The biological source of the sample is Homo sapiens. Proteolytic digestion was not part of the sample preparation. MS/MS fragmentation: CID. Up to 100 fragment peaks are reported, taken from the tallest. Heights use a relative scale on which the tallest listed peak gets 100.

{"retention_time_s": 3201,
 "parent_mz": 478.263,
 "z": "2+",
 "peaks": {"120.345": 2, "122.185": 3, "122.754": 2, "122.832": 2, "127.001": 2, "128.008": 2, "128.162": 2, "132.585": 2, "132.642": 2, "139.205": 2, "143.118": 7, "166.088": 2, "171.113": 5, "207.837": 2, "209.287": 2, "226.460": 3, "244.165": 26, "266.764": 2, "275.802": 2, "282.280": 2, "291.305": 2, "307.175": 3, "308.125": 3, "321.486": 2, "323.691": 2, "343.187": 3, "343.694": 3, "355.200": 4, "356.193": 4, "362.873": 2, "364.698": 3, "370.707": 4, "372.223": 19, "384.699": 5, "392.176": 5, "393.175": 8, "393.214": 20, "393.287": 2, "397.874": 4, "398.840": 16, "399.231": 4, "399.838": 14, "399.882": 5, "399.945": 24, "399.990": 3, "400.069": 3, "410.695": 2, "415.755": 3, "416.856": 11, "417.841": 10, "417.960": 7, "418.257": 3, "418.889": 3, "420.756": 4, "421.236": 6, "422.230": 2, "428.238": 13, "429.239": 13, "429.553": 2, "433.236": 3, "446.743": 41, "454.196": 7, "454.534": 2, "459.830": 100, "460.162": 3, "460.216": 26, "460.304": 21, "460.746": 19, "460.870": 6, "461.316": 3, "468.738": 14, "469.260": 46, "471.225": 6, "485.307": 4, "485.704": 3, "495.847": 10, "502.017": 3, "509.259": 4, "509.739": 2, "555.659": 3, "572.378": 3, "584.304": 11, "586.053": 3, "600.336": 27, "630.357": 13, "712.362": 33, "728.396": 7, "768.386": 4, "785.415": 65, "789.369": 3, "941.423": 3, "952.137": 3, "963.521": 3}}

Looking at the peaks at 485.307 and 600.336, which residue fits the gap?
Gap: 115.029 | Match: aspartate (D) | Residue mass: 115.027

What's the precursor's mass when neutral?
In daltons, 954.511, from (m/z − 1.00728) × 2.

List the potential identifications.
GIGQDIQPK (confidence 99%)

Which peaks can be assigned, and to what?
143.12  a2
171.11  b2
244.17  y2
355.20  y3-NH3
356.19  b4
364.70  y6 2+
372.22  y3
384.70  y7-NH3 2+
393.21  y7 2+
454.20  b5-NH3
469.26  parent-H2O 2+
471.23  b5
485.31  y4
584.30  b6
600.34  y5
712.36  b7
728.40  y6
768.39  y7-NH3
785.42  y7

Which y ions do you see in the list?
y2, y3, y4, y5, y6 and y7.

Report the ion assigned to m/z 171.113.
m/z 171.113 is assigned as b2, that is, the first 2 residues (GI), charge 1+.

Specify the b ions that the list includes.
b2, b4, b5, b6 and b7.